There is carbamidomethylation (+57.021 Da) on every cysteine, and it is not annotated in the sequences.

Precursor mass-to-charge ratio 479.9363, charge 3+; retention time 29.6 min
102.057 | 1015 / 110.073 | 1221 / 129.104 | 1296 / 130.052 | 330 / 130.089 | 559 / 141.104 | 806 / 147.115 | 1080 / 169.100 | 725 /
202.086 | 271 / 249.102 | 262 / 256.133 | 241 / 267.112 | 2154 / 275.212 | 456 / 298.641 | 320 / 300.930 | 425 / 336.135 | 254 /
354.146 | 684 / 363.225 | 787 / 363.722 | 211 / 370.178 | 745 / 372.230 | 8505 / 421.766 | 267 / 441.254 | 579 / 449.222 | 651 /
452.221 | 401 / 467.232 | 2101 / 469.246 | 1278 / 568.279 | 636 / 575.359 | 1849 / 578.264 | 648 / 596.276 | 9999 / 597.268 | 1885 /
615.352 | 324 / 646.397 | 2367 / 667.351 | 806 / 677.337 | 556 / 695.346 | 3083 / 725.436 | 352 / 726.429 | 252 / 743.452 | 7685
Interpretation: HESLEVPASNVKK
Match confidence: 99%
Other candidates: -
Modified residues: none
Molecular formula: C62H104N18O21
Error: +17.2 ppm
Explained intensity: 93%
Cleavages seen: 9 of 12
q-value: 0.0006
Source protein: Small ribosomal subunit protein uS8 (rpsH, A0A1D2LJB2)
Protein positions: 22-34
Observed mass: 1436.787 Da
Assignments:
- 102.057: imm. E
- 110.073: imm. H
- 129.104: y1-H2O
- 130.089: y1-NH3
- 141.104: PA-CO internal
- 147.115: y1
- 169.100: PA internal
- 202.086: SN internal
- 249.102: b2-H2O
- 256.133: PAS internal
- 267.112: b2
- 275.212: y2
- 298.641: b5²⁺
- 336.135: b3-H2O
- 354.146: b3
- 363.225: y7-H2O²⁺
- 370.178: PASN internal
- 372.230: y7²⁺
- 421.766: y8²⁺
- 449.222: b4-H2O
- 467.232: b4
- 469.246: PASNV internal
- 568.279: a5
- 575.359: y5
- 578.264: b5-H2O
- 596.276: b5
- 646.397: y6
- 667.351: a6
- 677.337: b6-H2O
- 695.346: b6
- 725.436: y7-H2O
- 726.429: y7-NH3
- 743.452: y7

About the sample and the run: Digestion enzyme: trypsin. Mass spectrometer: Q Exactive HF-X. Fragmentation method: HCD.